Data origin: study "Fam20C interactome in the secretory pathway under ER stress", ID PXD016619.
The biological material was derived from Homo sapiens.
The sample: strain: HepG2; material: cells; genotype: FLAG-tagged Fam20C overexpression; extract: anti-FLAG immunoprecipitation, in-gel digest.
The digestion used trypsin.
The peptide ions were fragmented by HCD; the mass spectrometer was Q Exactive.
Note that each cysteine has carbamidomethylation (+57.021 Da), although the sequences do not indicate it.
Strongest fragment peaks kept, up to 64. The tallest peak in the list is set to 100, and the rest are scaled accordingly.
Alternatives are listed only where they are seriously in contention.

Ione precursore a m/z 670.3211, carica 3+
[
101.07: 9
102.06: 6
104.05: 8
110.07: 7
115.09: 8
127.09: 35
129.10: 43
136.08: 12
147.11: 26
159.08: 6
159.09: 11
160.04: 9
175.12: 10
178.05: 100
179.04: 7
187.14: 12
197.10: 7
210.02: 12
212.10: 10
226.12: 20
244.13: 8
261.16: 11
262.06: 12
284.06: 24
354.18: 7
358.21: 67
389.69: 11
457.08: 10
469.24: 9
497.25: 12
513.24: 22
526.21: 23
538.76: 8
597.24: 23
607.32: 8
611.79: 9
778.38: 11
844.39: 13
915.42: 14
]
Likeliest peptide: GRP[Oxidation]GEPPAASSAAGDAGWPNK [0.30]
Annotated peaks:
[
101.07: 9 unassigned
102.06: 6 imm E
104.05: 8 unassigned
110.07: 7 unassigned
115.09: 8 unassigned
127.09: 35 unassigned
129.10: 43 y1-H2O
136.08: 12 unassigned
147.11: 26 y1
159.08: 6 unassigned
159.09: 11 imm W
160.04: 9 unassigned
175.12: 10 unassigned
178.05: 100 unassigned
179.04: 7 unassigned
187.14: 12 unassigned
197.10: 7 b2-NH3
210.02: 12 unassigned
212.10: 10 unassigned
226.12: 20 unassigned
244.13: 8 y2-NH3
261.16: 11 y2
262.06: 12 unassigned
284.06: 24 unassigned
354.18: 7 b7++
358.21: 67 y3
389.69: 11 b8++
457.08: 10 unassigned
469.24: 9 unassigned
497.25: 12 unassigned
513.24: 22 b5
526.21: 23 unassigned
538.76: 8 b12-H2O++
597.24: 23 unassigned
607.32: 8 unassigned
611.79: 9 b14++
778.38: 11 b8
844.39: 13 y8
915.42: 14 y9
]